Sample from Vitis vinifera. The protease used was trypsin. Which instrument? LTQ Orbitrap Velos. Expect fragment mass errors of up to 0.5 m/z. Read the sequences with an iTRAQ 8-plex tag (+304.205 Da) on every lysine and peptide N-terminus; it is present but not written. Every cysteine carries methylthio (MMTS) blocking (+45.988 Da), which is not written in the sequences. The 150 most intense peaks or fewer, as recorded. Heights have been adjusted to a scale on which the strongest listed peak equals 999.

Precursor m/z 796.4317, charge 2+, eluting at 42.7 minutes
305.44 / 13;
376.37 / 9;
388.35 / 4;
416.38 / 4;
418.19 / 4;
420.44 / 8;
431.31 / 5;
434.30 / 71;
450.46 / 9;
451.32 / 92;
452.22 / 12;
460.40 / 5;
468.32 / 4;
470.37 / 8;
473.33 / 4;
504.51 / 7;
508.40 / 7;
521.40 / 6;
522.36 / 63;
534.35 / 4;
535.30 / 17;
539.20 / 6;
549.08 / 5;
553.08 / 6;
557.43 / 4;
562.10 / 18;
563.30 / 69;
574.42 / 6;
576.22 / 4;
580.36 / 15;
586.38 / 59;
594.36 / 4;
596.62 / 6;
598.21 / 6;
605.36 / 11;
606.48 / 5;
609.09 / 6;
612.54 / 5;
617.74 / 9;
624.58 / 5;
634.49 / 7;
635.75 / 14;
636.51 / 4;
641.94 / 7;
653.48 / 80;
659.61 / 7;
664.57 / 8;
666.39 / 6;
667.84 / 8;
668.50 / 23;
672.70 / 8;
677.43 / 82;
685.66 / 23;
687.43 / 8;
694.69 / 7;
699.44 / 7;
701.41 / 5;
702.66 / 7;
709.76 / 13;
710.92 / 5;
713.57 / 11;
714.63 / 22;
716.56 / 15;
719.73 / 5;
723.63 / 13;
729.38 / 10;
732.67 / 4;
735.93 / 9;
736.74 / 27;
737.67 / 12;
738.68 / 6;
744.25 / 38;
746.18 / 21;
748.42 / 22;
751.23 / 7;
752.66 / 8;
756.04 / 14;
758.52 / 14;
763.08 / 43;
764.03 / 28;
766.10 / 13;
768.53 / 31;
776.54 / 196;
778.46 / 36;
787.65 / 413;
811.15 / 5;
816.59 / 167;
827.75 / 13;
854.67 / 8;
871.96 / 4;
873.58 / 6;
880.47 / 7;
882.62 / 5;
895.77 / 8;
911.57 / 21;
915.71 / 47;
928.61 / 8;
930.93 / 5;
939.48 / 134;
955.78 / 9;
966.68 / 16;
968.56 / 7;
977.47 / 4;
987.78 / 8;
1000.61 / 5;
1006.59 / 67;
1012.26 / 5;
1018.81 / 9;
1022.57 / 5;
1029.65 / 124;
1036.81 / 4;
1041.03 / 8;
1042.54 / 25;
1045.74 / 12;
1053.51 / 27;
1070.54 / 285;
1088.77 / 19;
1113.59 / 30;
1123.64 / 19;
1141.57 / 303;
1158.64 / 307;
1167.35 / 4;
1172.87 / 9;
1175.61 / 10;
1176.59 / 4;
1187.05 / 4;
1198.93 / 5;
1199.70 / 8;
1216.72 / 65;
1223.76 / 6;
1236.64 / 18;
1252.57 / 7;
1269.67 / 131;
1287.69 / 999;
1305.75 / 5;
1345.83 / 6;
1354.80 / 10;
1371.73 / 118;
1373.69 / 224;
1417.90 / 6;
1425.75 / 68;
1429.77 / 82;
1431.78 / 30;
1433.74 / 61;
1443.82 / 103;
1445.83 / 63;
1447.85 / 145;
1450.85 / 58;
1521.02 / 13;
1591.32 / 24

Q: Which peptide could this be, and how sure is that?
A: EENVYMAK
Probability: 0.99

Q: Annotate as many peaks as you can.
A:
| m/z | ion |
|---|---|
| 451.32 | y(1) |
| 522.36 | y(2) |
| 653.48 | y(3) |
| 816.59 | y(4) |
| 1029.65 | y(6) |
| 1158.64 | y(7) |
| 563.30 | b(2) |
| 677.43 | b(3) |
| 776.54 | b(4) |
| 939.48 | b(5) |
| 1070.54 | b(6) |
| 1141.57 | b(7) |
| 1053.51 | b(6)-NH3 |
| 748.42 | a(4) |
| 911.57 | a(5) |
| 1042.54 | a(6) |
| 1113.59 | a(7) |
| 787.65 | p-H2O 2+ |
| 452.22 | y(1) isotope |

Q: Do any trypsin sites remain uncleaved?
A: None present.

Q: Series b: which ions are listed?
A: b2, b3, b4, b5, b6 and b7.

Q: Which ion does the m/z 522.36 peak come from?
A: m/z 522.36 represents y(2), namely the last 2 residues (AK), charge 1+.

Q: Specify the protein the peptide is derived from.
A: 14-3-3-like protein (1433_1, A0A438KQB3), residues 8 to 15 (not unique: other genes encoding it, 6).